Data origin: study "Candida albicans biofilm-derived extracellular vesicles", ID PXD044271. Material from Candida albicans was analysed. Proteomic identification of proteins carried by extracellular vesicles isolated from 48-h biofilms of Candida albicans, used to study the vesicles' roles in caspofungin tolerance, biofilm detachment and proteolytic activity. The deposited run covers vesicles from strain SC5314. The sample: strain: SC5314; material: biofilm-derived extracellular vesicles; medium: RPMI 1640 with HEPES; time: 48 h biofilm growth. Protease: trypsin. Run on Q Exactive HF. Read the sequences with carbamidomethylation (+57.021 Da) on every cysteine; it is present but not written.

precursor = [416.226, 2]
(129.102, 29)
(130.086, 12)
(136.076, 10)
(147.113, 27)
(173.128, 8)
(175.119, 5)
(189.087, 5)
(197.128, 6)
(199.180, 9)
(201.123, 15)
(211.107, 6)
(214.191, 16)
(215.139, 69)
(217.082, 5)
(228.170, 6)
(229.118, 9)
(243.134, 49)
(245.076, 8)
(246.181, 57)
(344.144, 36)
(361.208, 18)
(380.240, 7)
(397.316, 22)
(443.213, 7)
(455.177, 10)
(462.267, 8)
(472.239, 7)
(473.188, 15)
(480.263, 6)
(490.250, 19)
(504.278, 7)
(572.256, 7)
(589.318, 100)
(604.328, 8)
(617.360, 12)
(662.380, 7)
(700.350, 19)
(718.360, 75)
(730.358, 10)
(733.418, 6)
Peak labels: y1 +K 147.113 | y2 +V 246.181 | y3 +D 361.208 | y4 +E 490.250 | y5 +V 589.318 | y6 +E 718.360 | b2 +IE 243.134 | y1-H2O 129.102 | y1-NH3 130.086 | y2-H2O 228.170 | y4-H2O 472.239 | y6-H2O 700.350 | a2 215.139 | internal EV-CO 201.123 | internal EV-H2O 211.107 | internal ED-CO 217.082 | internal EV 229.118 | internal ED 245.076 | internal VED 344.144 | internal VEDV 443.213 | internal EVED 473.188
Rank 1: IEVEDVK [99%]
Modifications: none | Monoisotopic mass: 830.4385 Da | Share of listed intensity explained: 78% | Source protein: Dihydrolipoyl dehydrogenase (LPD1, Q59RQ6) | Location: 274-280 | Taxon: Candida albicans | Precursor neutral mass: 830.437 Da